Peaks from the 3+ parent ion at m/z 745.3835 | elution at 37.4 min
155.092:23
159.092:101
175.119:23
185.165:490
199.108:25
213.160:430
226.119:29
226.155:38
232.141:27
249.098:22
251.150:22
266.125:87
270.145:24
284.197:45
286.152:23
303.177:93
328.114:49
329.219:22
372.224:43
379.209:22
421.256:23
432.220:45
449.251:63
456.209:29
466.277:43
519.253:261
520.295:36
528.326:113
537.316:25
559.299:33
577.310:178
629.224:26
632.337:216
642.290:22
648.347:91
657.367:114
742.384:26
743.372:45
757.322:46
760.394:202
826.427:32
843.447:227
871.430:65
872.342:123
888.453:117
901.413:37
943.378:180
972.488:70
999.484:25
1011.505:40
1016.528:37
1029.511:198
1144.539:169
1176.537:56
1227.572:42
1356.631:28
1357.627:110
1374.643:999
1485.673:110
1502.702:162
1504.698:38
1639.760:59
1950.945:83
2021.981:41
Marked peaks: 175.119 (y1 +R), 232.141 (y2 +G), 303.177 (y3 +A), 432.220 (y4 +E), 519.253 (y5 +S), 632.337 (y6 +L), 760.394 (y7 +Q), 888.453 (y8 +Q), 1176.537 (y10 +C(cam)Q), 1374.643 (y12 +PT), 1502.702 (y13 +Q), 1639.760 (y14 +H), 1950.945 (y17 +PTI), 2021.981 (y18 +A), 213.160 (b2 +VL), 284.197 (b3 +A), 286.152 (y3-NH3), 742.384 (y7-H2O), 743.372 (y7-NH3), 871.430 (y8-NH3), 999.484 (y9-NH3), 1356.631 (y12-H2O), 1357.627 (y12-NH3), 1485.673 (y13-NH3), 185.165 (a2), 199.108 (PT internal), 226.119 (QP internal), 251.150 (IH internal), 266.125 (HQ internal), 270.145 (APT internal), 379.209 (IHQ internal), 449.251 (PTIH internal), 577.310 (PTIHQ internal)
Top candidate: VLAPTIHQPTC(cam)QQQLSEAGR
Confidence: 0.99
Modifications: carbamidomethylation on C11
Calculated monoisotopic mass: 2233.1273 Da
Explained intensity: 67%
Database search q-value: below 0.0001
Neutral mass: 2233.129 Da
Order taken from the database: V1-L2, P4-I6, P9-T10, C11-Q12
Looks chimeric with: KPDDWDDAM(ox)DGEWERPQK/3 at m/z 745.32, with 226.155 (b2), 372.224 (y3), 456.209 (b4), 528.326 (y4), 642.290 (b5), 657.367 (y5), 843.447 (y6), 872.342 (b7), 943.378 (b8), 972.488 (y7), 1029.511 (y8), 1144.539 (y9)

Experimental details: Taxon: Schistosoma mansoni. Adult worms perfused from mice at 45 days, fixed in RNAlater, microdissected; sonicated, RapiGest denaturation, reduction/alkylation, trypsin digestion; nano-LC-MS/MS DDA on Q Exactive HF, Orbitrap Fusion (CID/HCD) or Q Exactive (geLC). Sample conditions: material: esophageal fragment; time: adult, 45 days after mouse infection. Proteins were proteolysed with trypsin.